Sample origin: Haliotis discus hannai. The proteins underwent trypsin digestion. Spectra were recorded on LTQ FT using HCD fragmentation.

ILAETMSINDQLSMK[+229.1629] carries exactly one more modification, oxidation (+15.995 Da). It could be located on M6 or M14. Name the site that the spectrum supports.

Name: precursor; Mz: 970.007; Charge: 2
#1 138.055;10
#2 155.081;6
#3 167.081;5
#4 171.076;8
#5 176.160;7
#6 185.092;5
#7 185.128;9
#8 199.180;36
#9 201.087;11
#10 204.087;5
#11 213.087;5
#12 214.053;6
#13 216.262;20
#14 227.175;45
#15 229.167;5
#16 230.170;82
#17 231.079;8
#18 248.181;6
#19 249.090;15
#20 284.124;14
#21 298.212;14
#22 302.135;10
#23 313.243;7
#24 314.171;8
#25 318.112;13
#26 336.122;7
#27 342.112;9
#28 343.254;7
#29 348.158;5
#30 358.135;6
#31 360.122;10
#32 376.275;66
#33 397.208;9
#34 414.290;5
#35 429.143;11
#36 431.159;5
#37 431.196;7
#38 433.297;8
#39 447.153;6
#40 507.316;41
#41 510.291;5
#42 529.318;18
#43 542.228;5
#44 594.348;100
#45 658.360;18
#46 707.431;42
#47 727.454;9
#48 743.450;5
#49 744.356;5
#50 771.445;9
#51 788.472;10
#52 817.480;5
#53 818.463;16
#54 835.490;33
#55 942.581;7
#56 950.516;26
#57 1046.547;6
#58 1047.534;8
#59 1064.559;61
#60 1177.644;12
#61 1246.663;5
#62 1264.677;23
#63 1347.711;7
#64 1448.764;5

Checked against y3 at 594.348, y4 at 707.431 and y7 at 1064.559: M6 fits, no fit for M14. M6 is the site: ILAETM[+15.9949]SINDQLSMK[+229.1629].

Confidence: near certain, 99%
Assignments:
| m/z | ion |
|---|---|
| 185.128 | int LA |
| 199.180 | a2 |
| 201.087 | int AE |
| 227.175 | b2 |
| 230.170 | cleaved tag |
| 231.079 | int TM[+15.9949]-H2O |
| 249.090 | int TM[+15.9949] |
| 284.124 | int AET-H2O |
| 298.212 | b3 |
| 302.135 | int AET |
| 314.171 | int LAE |
| 318.112 | int TM[+15.9949]S-H2O |
| 336.122 | int TM[+15.9949]S |
| 348.158 | int M[+15.9949]SI |
| 358.135 | int NDQ |
| 376.275 | y1 |
| 507.316 | y2 |
| 510.291 | b5-H2O |
| 594.348 | y3 |
| 707.431 | y4 |
| 744.356 | b7-H2O |
| 817.480 | y5-H2O |
| 818.463 | y5-NH3 |
| 835.490 | y5 |
| 950.516 | y6 |
| 1046.547 | y7-H2O |
| 1047.534 | y7-NH3 |
| 1064.559 | y7 |
| 1177.644 | y8 |
| 1246.663 | y9-H2O |
| 1264.677 | y9 |
| 1347.711 | y10-CH4SO |
| 1448.764 | y11-CH4SO |